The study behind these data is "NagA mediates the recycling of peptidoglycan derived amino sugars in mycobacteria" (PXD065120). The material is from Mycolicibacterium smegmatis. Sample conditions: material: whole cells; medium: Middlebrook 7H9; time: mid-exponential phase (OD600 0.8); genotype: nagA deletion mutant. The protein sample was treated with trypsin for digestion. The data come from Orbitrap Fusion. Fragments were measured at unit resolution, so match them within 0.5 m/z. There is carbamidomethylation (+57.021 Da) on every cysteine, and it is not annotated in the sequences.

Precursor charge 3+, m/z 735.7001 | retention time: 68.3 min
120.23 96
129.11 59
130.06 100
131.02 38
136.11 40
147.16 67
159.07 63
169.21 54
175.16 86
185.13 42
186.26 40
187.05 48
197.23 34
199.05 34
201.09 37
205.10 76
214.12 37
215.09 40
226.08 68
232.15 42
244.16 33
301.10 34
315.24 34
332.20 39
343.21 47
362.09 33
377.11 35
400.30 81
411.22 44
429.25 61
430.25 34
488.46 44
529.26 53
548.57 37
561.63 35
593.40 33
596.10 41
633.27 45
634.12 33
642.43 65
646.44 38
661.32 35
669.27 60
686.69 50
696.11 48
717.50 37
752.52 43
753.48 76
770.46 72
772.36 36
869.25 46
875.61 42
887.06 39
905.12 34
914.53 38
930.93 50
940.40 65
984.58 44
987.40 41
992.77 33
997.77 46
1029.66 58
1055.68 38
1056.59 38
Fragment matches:
ion	m/z
y4	400.30
b2	205.10
y7	770.46
y1	147.16
y9	940.40
y6	642.43
b12^2	669.27
y1-H2O	129.11
y19^2	1029.66
y5	529.26
y3	343.21
b11^2	633.27
Top candidate: FGADLRM[+15.9949]EDVDAVQLEGPVK
How sure: 99%
PTMs: oxidation on M7; Molecular formula: C95H153N25O33S; Theoretical neutral mass: 2204.0783 Da; Precursor mass error: +0.1 ppm; Explained intensity: 24%; Cleavages seen: 10 of 19; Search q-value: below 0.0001; Protein match: Thioredoxin reductase (trxB, I7FW12); Location: 77-96; Species: Mycolicibacterium smegmatis